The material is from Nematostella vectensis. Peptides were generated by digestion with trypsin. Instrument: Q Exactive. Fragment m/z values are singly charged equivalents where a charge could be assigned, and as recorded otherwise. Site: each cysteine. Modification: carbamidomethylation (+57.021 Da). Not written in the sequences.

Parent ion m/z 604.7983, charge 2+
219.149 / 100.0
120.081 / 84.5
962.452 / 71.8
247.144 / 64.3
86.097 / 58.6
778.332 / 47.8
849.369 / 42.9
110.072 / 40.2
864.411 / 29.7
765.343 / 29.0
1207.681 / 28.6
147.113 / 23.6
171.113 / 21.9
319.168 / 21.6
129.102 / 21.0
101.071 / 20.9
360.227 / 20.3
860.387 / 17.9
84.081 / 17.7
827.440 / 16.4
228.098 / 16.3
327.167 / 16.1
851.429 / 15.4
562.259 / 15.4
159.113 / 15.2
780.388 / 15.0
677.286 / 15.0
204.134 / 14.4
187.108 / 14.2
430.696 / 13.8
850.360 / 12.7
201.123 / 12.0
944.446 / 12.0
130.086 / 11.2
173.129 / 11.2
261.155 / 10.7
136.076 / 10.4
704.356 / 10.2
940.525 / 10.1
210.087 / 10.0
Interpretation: FVLATDQDSGR
Assignment confidence: confident, 99%
Alternatives: none in contention
Error: -1.0 ppm
Intensity explained: 55%
Cleavages seen: 6 of 10
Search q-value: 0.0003
Observed mass: 1207.582 Da
Peak labels: y3 (319.168); y5 (562.259); y6 (677.286); y7 (778.332); y8 (849.369); y9 (962.452); b2 (247.144); b3 (360.227); y9-H2O (944.446); a2 (219.149); Imm-L/I (86.097); Imm-Q (101.071); Imm-F (120.081)